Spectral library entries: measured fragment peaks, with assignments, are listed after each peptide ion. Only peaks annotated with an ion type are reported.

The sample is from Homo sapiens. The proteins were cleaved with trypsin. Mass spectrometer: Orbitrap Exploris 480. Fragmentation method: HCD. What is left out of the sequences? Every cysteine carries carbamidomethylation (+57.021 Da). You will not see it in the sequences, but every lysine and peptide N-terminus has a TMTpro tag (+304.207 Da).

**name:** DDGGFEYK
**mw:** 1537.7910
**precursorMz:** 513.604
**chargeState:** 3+
       m/z          I Annotation
--------------------------------
   120.081        999 immonium F
   136.076        524 immonium Y
   277.118         45 FE internal
   305.215        170    tag ion
   420.241         71         b1
   451.320        561         y1
   535.268        114         b2
   592.290         96         b3
   614.383        211         y2
   621.316         86         a4
   649.311        584         b4
   725.416         37     y3-H2O
   743.428         36         y3
   768.385        151         a5
   796.380        130         b5
   925.422         48         b6
$$$$
Reliability: high

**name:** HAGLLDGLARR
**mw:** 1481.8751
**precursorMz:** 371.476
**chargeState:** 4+
       m/z          I Annotation
--------------------------------
   110.071        999 immonium H
   158.092         65     y1-NH3
   175.119        490         y1
   221.640        616      b1^2+
   242.150         80 AGL internal
   257.159        255      b2^2+
   284.197         60 GLL internal
   305.214        270    tag ion
   342.211        529      b4^2+
   414.278        108         a1
   442.273        367         b1
   513.310        181         b2
   683.417        130         b4
   687.393        214         y6
$$$$
Reliability: high

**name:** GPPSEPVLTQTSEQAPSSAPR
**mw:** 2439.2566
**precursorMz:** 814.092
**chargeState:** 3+
       m/z          I Annotation
--------------------------------
   175.119        124         y1
   255.145        111     y2-NH3
   272.172        164         y2
   305.214        285    tag ion
   362.236        276         b1
   614.326        483         y6
   643.374        124         b4
   685.363        214         y7
   744.421        101         a5
   772.416        999         b5
   942.464        112         y9
   968.538        265         b7
  1029.496        272        y10
  1130.543        270        y11
  1359.651        143        y13
$$$$
Reliability: high

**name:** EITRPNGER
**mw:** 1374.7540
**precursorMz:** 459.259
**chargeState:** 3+
       m/z          I Annotation
--------------------------------
   112.087        385 immonium R-NH3
   158.092        203     y1-NH3
   175.119        999         y1
   187.071         58 GE internal
   212.103         66 PN internal
   215.139         70 IT internal
   269.125         67 PNG internal
   286.643         79      y5^2+
   305.214        151    tag ion
   361.183         97         y3
   398.167         74 PNGE internal
   402.748         83      b4^2+
   406.262         65         a1
   434.257        495         b1
   471.759        280      y8^2+
   475.226         89         y4
   547.341        208         b2
   554.269         78     y5-H2O
   555.251        159     y5-NH3
   572.279        887         y5
   601.323         57      b8^2+
   711.353        143     y6-NH3
   812.401        408     y7-NH3
   925.485        383     y8-NH3
$$$$
Reliability: high

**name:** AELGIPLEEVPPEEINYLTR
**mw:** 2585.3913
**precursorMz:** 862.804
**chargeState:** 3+
       m/z          I Annotation
--------------------------------
   136.076        355 immonium Y
   175.119        319         y1
   305.214        525    tag ion
   340.186        329 PLE internal
   376.251        136         b1
   469.229        351 PLEE internal
   505.295        166         b2
   616.319        172     y10^2+
   616.820        174 y10^2+ 13C
   618.379        139         b3
   675.400        908         b4
   760.490        219         a5
   779.441        107         y6
   788.483        999         b5
   908.483        133         y7
  1134.578        242         y9
  1231.632        838        y10
$$$$
Reliability: high